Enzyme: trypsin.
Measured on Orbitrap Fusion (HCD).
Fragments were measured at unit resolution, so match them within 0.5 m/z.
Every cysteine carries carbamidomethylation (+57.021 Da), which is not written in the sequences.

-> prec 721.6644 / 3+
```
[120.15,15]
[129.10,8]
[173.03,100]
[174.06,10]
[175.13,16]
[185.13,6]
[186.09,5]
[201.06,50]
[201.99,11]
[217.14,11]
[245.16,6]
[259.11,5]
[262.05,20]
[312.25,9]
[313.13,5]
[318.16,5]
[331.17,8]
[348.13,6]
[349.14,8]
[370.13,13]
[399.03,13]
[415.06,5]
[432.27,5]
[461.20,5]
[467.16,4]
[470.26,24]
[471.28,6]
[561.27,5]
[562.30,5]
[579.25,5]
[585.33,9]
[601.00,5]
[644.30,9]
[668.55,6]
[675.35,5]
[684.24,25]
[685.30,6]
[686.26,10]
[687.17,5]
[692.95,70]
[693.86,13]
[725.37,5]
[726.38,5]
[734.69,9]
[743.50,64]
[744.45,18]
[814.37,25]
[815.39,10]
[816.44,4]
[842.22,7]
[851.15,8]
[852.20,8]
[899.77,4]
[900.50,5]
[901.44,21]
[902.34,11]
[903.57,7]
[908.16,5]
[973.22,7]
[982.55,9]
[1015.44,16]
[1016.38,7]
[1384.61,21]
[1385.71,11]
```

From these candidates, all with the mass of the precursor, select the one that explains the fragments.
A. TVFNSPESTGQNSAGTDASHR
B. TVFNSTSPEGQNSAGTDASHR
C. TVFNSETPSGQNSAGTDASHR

Result: C, TVFNSETPSGQNSAGTDASHR. Matched b and y ions by option: 15 for A, 15 for B and 18 for C.

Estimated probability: 99%
Assignments: 175.13: y1 +R, 312.25: y2 +H, 470.26: y4 +AS, 585.33: y5 +D, 686.26: y6 +T, 814.37: y8 +AG, 901.44: y9 +S, 1015.44: y10 +N, 601.00: y12^2 +GQ, 644.30: y13^2 +S, 1384.61: y14 +P, 692.95: y14^2, 743.50: y15^2 +T, 851.15: y17^2 +SE, 201.06: b2 +TV, 348.13: b3 +F, 675.35: b13^2, 725.37: y7-H2O, 173.03: a2, 120.15: F immonium, 471.28: y4 M+1, 687.17: y6 M+1, 815.39: y8 M+1, 902.34: y9 M+1, 1016.38: y10 M+1, 1385.71: y14 M+1